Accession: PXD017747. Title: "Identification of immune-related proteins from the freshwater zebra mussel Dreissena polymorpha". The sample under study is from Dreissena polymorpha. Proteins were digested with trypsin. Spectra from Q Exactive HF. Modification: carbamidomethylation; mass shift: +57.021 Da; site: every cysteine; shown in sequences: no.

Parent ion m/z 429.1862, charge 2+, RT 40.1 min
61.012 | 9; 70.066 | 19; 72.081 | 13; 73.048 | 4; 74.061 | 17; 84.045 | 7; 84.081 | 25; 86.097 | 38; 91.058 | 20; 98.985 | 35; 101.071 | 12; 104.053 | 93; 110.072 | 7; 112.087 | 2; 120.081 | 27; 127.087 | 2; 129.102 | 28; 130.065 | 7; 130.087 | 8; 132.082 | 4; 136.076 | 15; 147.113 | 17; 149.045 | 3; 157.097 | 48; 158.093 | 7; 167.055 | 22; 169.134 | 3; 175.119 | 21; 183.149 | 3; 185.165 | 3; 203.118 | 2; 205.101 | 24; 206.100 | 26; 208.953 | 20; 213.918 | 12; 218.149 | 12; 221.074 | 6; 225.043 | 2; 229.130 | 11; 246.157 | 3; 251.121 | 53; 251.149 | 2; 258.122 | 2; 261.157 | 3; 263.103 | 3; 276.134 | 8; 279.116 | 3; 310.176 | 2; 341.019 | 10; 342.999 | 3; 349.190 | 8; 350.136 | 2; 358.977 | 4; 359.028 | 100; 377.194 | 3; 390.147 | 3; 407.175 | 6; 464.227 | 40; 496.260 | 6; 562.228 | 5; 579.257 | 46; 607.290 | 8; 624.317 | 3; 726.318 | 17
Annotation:
immonium M: 104.053
immonium R-NH3: 112.087
immonium F: 120.081
y1-NH3: 158.093
y1: 175.119
y2-NH3: 229.130
y2: 246.157
a2: 251.121
b2: 279.116
internal FDS: 350.136
y3: 377.194
y4: 464.227
y5-NH3: 562.228
y5: 579.257
y6: 726.318
Peptide call: MFDSMAR, probability 99%
Formula: C35H56N10O11S2
Precursor error: +0.8 ppm
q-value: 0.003
Specificity: one end was not made by the enzyme
Residues whose order the peaks leave open: none